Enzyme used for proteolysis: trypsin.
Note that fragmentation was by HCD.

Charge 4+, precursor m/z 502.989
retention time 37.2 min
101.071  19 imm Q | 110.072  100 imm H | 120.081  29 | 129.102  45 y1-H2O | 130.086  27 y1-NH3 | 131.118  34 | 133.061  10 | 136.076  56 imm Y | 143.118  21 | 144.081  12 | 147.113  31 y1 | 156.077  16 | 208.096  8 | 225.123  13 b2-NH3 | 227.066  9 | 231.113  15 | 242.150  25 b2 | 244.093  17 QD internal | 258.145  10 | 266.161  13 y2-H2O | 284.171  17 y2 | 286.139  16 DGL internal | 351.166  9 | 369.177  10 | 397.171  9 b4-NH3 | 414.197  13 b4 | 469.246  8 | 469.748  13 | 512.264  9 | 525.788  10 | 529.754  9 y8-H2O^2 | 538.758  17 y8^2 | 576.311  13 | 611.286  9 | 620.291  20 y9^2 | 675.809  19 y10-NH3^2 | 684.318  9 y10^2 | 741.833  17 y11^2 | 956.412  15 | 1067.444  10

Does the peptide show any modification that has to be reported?
None to report.

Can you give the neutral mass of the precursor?
The value is 2007.927 Da, the product of (m/z − 1.00728) and 4.

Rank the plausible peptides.
LQDGLDQYERYSEQHK
Reliability: very strong, 99%

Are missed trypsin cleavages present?
Cleavage did not occur after R10; the total is 1.

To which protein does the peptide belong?
Armadillo-like helical domain-containing protein 3 (Armh3, Q6PD19), residues 636 to 651.

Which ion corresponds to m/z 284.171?
m/z 284.171 corresponds to y2, i.e. the last 2 residues (HK), charge 1+.